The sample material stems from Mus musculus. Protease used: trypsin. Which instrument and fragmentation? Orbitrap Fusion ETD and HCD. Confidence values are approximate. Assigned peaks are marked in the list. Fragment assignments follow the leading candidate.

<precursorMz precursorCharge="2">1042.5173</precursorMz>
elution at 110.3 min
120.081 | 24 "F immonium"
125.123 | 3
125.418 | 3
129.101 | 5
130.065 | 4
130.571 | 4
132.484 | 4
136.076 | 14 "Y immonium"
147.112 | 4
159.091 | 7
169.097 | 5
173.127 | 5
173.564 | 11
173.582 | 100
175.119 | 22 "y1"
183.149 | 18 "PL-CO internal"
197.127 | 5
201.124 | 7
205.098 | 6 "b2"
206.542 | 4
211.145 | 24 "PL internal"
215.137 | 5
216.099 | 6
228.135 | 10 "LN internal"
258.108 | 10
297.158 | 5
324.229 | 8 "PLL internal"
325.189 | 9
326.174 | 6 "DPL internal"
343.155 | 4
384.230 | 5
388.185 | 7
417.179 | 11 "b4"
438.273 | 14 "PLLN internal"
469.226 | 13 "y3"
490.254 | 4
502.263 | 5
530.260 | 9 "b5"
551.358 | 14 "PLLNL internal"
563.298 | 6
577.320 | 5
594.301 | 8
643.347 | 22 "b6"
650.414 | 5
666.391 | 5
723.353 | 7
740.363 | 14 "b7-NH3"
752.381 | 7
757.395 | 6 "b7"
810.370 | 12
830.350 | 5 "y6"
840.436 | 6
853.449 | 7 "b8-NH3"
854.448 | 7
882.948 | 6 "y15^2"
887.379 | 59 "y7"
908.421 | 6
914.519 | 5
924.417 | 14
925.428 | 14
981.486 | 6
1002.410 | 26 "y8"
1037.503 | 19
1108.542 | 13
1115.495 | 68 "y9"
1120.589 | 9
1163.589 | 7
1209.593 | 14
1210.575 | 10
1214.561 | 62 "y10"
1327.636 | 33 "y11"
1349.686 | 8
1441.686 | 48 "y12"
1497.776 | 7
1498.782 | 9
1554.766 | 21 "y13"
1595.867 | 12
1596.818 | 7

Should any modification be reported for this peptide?
Modifications to report: none.

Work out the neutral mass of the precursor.
Result 2083.020 Da; calc: (m/z − 1.00728) × 2.

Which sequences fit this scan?
* GFDPLLNLVLDGTMEYMR (prob. 0.99)

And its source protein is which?
U6 snRNA-associated Sm-like protein LSm7 (Lsm7, Q9CQQ8), residues 39 to 56.